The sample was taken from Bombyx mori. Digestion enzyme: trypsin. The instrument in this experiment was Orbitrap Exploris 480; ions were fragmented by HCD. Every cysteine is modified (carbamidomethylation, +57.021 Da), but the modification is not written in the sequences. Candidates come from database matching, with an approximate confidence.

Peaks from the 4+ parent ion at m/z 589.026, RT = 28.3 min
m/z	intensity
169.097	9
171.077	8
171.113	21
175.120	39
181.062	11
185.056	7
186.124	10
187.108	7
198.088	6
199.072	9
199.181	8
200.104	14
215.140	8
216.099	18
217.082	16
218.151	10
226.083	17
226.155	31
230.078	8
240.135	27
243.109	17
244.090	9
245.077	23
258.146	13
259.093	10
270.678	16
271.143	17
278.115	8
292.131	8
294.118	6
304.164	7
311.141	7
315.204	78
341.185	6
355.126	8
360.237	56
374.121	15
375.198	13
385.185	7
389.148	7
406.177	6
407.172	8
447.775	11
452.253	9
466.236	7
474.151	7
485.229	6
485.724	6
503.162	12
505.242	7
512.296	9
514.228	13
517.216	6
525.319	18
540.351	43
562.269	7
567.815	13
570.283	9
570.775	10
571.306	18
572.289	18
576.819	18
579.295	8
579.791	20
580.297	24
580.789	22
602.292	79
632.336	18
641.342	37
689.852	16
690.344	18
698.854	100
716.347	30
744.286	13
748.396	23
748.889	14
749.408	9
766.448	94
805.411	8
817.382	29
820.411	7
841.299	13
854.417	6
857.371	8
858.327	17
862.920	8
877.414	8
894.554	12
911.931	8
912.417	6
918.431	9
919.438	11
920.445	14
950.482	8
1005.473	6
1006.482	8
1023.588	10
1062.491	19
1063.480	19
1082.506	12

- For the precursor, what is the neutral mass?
  2352.075 Da, the result of (m/z minus 1.00728) times 4.

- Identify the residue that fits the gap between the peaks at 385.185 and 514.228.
  The spacing comes out at 129.043. That corresponds to glutamate (E), residue mass 129.043.

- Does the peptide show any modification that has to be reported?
  Nope.

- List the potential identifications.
  AAQNEDDNVDEEEKPEPKPAK 0.99

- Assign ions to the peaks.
  169.097 (internal-PA) | 200.104 (internal-AQ) | 217.082 (internal-ED-CO) | 218.151 (y2) | 226.155 (internal-KP) | 230.078 (internal-DN) | 243.109 (internal-QN) | 245.077 (internal-ED) | 259.093 (internal-EE) | 270.678 (y5++) | 271.143 (b3) | 315.204 (y3) | 374.121 (internal-DEE) | 385.185 (b4) | 447.775 (y8++) | 452.253 (internal-KPEP) | 466.236 (y12+++) | 474.151 (internal-NEDD) | 503.162 (internal-DEEE) | 512.296 (y9++) | 514.228 (b5) | 540.351 (y5) | 567.815 (y10-H2O++) | 576.819 (y10++) | 632.336 (y11-H2O++) | 641.342 (y11++) | 689.852 (y12-H2O++) | 690.344 (y12-NH3++) | 698.854 (y12++) | 744.286 (b7) | 748.396 (y13++) | 766.448 (y7) | 805.411 (y14++) | 841.299 (b8-NH3) | 854.417 (y15-NH3++) | 858.327 (b8) | 862.920 (y15++) | 894.554 (y8) | 911.931 (y16-NH3++) | 920.445 (y16++) | 1023.588 (y9)
Probable second peptide in the scan: LGSTTNPSNER (2+, m/z 588.28): 171.113 (b2) | 175.120 (y1) | 258.146 (b3) | 304.164 (y2) | 505.242 (y4) | 602.292 (y5) | 817.382 (y7) | 918.431 (y8) | 1062.491 (y10)